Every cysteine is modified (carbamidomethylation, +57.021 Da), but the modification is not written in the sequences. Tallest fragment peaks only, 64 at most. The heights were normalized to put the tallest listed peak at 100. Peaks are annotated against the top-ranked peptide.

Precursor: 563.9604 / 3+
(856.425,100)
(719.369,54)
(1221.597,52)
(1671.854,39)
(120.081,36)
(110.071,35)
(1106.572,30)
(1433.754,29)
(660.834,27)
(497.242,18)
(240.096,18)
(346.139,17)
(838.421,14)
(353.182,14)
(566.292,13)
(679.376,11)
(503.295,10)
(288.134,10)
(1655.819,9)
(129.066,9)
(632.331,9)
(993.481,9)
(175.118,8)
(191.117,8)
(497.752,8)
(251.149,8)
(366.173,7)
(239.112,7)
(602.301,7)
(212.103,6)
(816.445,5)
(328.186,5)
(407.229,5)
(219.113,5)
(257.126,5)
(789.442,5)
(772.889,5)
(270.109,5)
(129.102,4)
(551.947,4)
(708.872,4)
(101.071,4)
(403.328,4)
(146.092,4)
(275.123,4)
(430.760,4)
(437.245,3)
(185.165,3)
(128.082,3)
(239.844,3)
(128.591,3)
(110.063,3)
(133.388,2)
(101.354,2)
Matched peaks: 175.118 y1 | 503.295 y4 | 632.331 y5 | 719.369 y6 | 856.425 y7 | 993.481 y8 | 497.242 y8^2 | 1106.572 y9 | 1221.597 y10 | 660.834 y11^2 | 1433.754 y12 | 257.126 b2 | 838.421 y7-H2O | 602.301 y10-H2O^2 | 708.872 y12-NH3^2 | 772.889 y13-NH3^2 | 239.112 b2-H2O | 240.096 b2-NH3 | 353.182 b3-NH3 | 566.292 b5-H2O | 679.376 b6-H2O | 816.445 b7-H2O | 101.071 a1 | 251.149 internal LH | 275.123 internal HH | 328.186 internal LVD | 110.071 immonium H
Proposed peptides:
  QQLVDLHHSESLQR: 99%
PTMs: none
Molecular formula: C71H116N24O24
Theoretical neutral mass: 1688.8594 Da
Bond coverage: 10 of 13
Measured neutral mass: 1688.859 Da

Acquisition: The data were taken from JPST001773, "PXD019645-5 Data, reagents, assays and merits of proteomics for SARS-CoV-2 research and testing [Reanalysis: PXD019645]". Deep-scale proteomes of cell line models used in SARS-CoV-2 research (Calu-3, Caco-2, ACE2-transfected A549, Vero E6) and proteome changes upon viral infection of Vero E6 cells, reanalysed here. Protease for the digest: trypsin. Spectra were acquired on Orbitrap Fusion Lumos.